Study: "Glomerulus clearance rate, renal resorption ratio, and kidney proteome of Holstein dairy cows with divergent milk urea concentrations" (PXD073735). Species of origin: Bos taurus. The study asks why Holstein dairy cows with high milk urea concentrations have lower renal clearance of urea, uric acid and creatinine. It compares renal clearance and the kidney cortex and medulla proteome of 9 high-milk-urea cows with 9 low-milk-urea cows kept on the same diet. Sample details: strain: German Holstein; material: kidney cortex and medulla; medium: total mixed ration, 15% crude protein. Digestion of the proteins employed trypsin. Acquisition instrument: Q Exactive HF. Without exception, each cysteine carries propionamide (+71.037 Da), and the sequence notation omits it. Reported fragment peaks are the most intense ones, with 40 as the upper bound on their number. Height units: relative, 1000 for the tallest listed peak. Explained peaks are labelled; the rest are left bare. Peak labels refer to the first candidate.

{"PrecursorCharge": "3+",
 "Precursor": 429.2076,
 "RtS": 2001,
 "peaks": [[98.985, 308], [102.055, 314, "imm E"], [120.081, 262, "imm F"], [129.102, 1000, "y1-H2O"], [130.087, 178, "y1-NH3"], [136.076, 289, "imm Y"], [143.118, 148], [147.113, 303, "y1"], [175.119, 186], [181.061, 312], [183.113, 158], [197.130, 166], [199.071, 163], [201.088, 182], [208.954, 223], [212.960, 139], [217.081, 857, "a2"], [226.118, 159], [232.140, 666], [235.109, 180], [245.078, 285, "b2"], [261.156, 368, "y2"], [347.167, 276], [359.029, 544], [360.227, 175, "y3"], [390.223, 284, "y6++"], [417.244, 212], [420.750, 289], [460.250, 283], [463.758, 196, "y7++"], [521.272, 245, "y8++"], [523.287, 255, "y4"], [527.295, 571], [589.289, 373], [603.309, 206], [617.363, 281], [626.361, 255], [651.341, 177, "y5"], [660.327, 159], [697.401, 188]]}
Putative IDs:
* DEDFKQYVNK | firm, 99%
Mods: none; Molecular formula: C57H84N14O20; Calculated monoisotopic mass: 1284.5986 Da; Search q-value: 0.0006; Source protein: Bifunctional glutamate/proline--tRNA ligase (EPRS1, A0AAA9TMZ2); Taxon: Bos taurus
Probable co-eluting peptide: QRIEVAELDGR, 3+, precursor 429.23. Ions: y1 175.119, y2 232.140, y3 347.167, y4 460.250, b4 527.295, b5 626.361, y6 660.327, b6 697.401